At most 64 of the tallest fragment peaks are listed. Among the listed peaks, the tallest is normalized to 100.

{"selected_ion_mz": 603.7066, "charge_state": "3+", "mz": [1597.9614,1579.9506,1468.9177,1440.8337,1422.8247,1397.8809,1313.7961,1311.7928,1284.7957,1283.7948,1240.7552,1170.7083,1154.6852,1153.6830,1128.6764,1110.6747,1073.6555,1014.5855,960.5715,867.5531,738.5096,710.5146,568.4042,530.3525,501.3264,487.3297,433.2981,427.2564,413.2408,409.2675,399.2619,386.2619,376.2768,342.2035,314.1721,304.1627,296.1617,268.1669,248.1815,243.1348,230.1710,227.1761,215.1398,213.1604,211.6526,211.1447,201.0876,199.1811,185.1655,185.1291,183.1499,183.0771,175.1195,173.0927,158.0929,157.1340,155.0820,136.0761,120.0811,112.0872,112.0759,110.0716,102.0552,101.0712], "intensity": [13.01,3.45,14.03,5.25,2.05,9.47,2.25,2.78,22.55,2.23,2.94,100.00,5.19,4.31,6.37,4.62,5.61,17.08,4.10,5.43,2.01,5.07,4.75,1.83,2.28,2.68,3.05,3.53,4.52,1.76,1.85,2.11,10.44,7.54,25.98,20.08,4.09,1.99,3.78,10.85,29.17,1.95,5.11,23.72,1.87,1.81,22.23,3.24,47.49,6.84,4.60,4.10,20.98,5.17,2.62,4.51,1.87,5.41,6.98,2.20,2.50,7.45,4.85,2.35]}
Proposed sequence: VLEALLPLK[TMT6plex]GLEER (99%)
Modifications: a TMT 6/10/11-plex tag on K9 | Precursor mass error: +0.3 ppm | Intensity explained: 70% | Bond coverage: 9 of 13 | Protein: Fatty acid synthase (FASN, P49327) | Position in protein: 2383-2396 | Order not shown by the fragments: V1-L2, K9-E12
Ions assigned: 1170.7083: y_8, 185.1655: a_2, 230.1710: intact tag, 314.1721: int(LEA), 213.1604: b_2, 201.0876: int(EA), 175.1195: y_1, 304.1627: y_2, 243.1348: int(LE), 342.2035: b_3, 185.1291: int(AL), 1073.6555: y_7, 867.5531: int(PLK[TMT6plex]GLE), 1154.6852: y_8-NH3 isotope, 173.0927: int(EA-CO), 215.1398: int(LE-CO), 102.0552: Imm-E, 568.4042: int(PLK[TMT6plex]), 183.1499: int(LP-CO), 413.2408: b_4, 157.1340: int(AL-CO), 1153.6830: y_8-NH3, 960.5715: y_6, 183.0771: int(EA-H2O), 296.1617: int(LEA-H2O), 427.2564: int(LEAL), 199.1811: int(LL-CO), 158.0929: y_1-NH3, 1283.7948: y_9, 112.0872: Imm-R-NH3, 738.5096: int(PLK[TMT6plex]GL), 227.1761: int(LL), 211.1447: int(LP)

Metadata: Biological source: Homo sapiens. Experimental condition: strain: iPSC line with NKX2-1 GFP and SFTPC tdTomato reporters; material: iPSC-derived alveolar epithelial type 2 cells; genotype: doxycycline-inducible KRAS G12D in AAVS1; extract: whole proteome; tmt mix: doxycycline vs vehicle. Protease used: trypsin. Acquisition was done on Q Exactive HF-X. The peak lists were processed by MaxQuant, which moves fragments of known charge to their 1+ m/z.